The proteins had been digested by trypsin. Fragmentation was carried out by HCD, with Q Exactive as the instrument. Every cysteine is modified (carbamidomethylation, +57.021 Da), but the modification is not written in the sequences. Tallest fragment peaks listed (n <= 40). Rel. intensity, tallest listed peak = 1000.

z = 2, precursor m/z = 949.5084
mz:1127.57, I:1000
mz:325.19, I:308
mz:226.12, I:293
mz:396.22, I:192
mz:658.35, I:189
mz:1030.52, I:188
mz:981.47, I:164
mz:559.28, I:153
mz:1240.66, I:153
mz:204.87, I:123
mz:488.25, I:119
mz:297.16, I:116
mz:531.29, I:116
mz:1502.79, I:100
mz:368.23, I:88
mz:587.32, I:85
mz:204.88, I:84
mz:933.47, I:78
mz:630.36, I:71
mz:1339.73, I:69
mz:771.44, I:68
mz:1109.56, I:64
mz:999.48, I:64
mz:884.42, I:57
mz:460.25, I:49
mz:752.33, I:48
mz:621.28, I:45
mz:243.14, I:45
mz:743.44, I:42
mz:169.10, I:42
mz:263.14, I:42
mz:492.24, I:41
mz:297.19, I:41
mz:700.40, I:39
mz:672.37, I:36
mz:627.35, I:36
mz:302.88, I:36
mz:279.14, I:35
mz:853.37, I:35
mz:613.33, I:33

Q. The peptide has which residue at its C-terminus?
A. It is lysine (K).

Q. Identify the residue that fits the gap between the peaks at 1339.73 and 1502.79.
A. The separation is 163.06, consistent with tyrosine (Y) at residue mass 163.06.

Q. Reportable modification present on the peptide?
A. No reportable modification.

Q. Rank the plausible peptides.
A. APQVYVLPPPAEEMTKK
Confidence: very high
Lower-ranked matches: none close

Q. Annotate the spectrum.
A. b2 = 169.10, int(PQ) = 226.12, int(VY) = 263.14, b3-H2O = 279.14, b3 = 297.16, int(PQV) = 325.19, a4 = 368.23, b4 = 396.22, int(PQVY) = 488.25, int(PPPAE) = 492.24, a5 = 531.29, b5 = 559.28, int(PQVYV) = 587.32, int(PPPAEE) = 621.28, a6 = 630.36, b6 = 658.35, int(PQVYVL) = 700.40, a7 = 743.44, b7 = 771.44, y8 = 933.47, y9 = 1030.52, y10-H2O = 1109.56, y10 = 1127.57, y11 = 1240.66, y12 = 1339.73, y13 = 1502.79

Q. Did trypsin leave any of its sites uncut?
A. It contains 1, located after K16.

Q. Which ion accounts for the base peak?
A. What appears at m/z 1127.57 is y10, namely the last 10 residues (PPPAEEMTKK), charge 1+.

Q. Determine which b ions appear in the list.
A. b2, b3, b4, b5, b6 and b7.

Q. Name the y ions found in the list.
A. y8, y9, y10, y11, y12 and y13.